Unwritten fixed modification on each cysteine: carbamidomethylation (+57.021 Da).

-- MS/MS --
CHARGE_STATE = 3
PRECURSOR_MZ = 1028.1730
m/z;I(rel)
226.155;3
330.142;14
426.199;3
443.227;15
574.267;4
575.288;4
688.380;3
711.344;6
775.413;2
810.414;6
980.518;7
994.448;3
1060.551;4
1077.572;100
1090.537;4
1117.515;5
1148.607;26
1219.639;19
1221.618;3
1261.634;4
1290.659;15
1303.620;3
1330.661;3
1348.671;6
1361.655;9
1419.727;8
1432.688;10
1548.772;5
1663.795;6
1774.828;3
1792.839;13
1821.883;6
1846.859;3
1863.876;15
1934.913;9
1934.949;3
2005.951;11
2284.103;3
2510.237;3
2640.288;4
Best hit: SNQLMPKPDHLSWEEAAAPGLVNSTAYR (0.99)
Calculated monoisotopic mass: 3081.4978 Da; Bond coverage: 16 of 27; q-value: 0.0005; Species: Streptomyces rimosus; Order taken from the database: S1-Q3, P6-K7, P8-H10, G20-L21, N23-R28
Fragment ions:
1077.57 y10
1148.61 y11
1219.64 y12
443.23 b4
1863.88 b16
330.14 b3
1792.84 b15
2005.95 b18
1934.91 b17
1419.73 y14
980.52 y9
1663.80 b14
711.34 y6
810.41 y7
1348.67 b12
1821.88 y17
1548.77 y15
1261.63 b11
574.27 b5
2640.29 y24
1060.55 y10-NH3
1774.83 b15-H2O
1846.86 b16-NH3
688.38 internal-PKPDHL
226.16 internal-PK
1330.66 b12-H2O
426.20 b4-NH3
1934.95 y18
2284.10 y21

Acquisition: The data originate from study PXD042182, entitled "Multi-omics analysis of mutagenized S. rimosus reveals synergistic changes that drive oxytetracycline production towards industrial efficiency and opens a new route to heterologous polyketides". In terms of species, the sample is from Streptomyces rimosus subsp. rimosus. Proteolysis was carried out with trypsin. The experiment used Q Exactive HF as its mass spectrometer. The peak lists were processed by MaxQuant, which moves fragments of known charge to their 1+ m/z.